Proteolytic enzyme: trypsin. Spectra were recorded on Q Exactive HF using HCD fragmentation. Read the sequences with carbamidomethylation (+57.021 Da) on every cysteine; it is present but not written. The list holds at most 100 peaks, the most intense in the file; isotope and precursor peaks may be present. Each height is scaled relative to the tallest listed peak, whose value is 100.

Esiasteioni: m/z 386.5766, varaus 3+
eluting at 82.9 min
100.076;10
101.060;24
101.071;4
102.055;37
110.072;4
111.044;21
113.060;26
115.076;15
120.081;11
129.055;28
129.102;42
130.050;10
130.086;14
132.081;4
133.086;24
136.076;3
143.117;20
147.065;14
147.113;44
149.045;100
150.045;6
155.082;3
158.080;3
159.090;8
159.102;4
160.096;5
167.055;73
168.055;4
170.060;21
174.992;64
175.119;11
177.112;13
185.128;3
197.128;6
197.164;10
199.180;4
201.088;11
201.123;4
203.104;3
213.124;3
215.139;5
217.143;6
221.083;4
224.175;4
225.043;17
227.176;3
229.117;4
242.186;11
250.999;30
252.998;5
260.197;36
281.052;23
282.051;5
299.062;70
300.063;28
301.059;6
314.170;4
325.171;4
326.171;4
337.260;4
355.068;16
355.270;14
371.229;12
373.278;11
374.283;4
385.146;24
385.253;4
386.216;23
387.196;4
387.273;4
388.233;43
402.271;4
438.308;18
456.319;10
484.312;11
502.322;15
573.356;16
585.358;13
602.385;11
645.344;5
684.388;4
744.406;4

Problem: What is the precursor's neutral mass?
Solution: Neutral mass: 1156.708 Da; formula: (m/z − 1.00728) × 3.

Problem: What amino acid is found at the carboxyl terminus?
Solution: K, lysine.

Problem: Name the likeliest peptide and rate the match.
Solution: KLLTEAEILK
Match confidence: near certain
Other contenders: none

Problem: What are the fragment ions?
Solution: 102.055 E immonium, 129.102 y1-H2O+, 130.086 y1-NH3+, 147.113 y1+, 224.175 b2-H2O+, 242.186 b2+, 260.197 y2+, 337.260 b3-H2O+, 355.270 b3+, 373.278 y3+, 374.283 y3+ 13C, 438.308 b4-H2O+, 456.319 b4+, 484.312 y4-H2O+, 502.322 y4+, 573.356 y5+, 585.358 b5+, 684.388 y6-H2O+

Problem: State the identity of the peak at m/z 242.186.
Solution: For m/z 242.186, the assignment is b2+: the first 2 residues (KL), charge 1+.